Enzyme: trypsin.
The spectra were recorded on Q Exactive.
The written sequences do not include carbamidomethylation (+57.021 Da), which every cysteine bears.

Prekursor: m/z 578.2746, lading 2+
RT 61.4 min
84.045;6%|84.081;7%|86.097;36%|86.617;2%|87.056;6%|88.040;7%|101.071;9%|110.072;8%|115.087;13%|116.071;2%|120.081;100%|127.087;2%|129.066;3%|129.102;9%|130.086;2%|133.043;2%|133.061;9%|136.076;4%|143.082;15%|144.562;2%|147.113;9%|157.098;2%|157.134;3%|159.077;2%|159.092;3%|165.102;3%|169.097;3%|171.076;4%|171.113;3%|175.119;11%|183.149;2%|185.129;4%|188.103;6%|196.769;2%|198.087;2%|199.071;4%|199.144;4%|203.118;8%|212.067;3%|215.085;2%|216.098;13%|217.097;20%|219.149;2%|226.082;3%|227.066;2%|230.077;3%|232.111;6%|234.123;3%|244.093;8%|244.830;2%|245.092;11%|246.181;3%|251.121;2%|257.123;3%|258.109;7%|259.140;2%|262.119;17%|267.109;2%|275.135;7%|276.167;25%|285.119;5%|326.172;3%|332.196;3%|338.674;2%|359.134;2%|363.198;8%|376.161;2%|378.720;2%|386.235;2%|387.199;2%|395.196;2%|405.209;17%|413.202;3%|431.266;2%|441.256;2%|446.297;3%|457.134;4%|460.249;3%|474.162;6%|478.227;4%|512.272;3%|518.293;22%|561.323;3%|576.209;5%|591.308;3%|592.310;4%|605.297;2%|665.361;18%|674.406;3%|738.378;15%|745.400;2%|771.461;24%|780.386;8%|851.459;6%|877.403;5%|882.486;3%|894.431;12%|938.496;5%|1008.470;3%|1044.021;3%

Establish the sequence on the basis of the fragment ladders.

The precursor ion at m/z 578.2746 carries charge 2+, so its neutral mass is 1154.535 Da.

Beginning at water plus a proton (19.018), read the y ions from the C-terminus:
y1 175.119: +156.101 = R
y2 276.167: +101.048 = T
y3 405.209: +129.042 = E
y4 518.293: +113.084 = L/I
y5 665.361: +147.068 = F
y6 780.386: +115.025 = D
y7 894.431: +114.045 = N
y8 1008.470: +114.039 = N
Subtracting the last y ion from MH+: 147.07 = F

Take a proton (1.007) as the start and read the b series from the N-terminus:
b2 262.119: +261.112 = tentatively F + N, order unknown
b3 376.161: +114.042 = N

The matched sequence, FNNDFIETR, has a theoretical mass of 1154.536 Da. Caveat: nothing in these steps tells L from I.

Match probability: 99%
Fragment ions: imm F = 120.08, imm L/I = 86.10, y2 = 276.17, y4 = 518.29, y5 = 665.36, y3 = 405.21, b2 = 262.12, y7 = 894.43, y1 = 175.12, b2-NH3 = 245.09, y6 = 780.39, imm D = 88.04, imm E-H2O = 84.05, imm N = 87.06, b4-NH3 = 474.16, y7-NH3 = 877.40, y8 = 1008.47, a2 = 234.12, int ND = 230.08, y3-H2O = 387.20, b3-NH3 = 359.13, b3 = 376.16, y2-NH3 = 259.14